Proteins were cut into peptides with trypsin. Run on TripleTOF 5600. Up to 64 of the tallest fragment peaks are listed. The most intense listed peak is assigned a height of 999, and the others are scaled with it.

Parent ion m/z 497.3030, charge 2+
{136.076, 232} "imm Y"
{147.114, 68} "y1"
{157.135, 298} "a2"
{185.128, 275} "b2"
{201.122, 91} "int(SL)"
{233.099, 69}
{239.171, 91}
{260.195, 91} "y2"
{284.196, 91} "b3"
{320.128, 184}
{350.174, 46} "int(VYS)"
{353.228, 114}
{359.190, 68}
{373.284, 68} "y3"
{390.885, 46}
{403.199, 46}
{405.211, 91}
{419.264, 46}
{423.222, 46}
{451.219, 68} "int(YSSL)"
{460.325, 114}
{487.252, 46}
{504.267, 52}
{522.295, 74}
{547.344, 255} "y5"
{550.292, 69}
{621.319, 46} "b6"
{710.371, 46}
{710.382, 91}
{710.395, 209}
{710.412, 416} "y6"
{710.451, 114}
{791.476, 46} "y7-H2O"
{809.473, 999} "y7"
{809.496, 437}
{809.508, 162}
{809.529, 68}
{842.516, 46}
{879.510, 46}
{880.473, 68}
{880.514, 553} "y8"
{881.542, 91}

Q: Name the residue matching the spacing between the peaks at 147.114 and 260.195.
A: The gap equals 113.081 and corresponds to leucine or isoleucine (L/I), which has a residue mass of 113.084.

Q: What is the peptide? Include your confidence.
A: IAVYSSLIK (confidence 99%)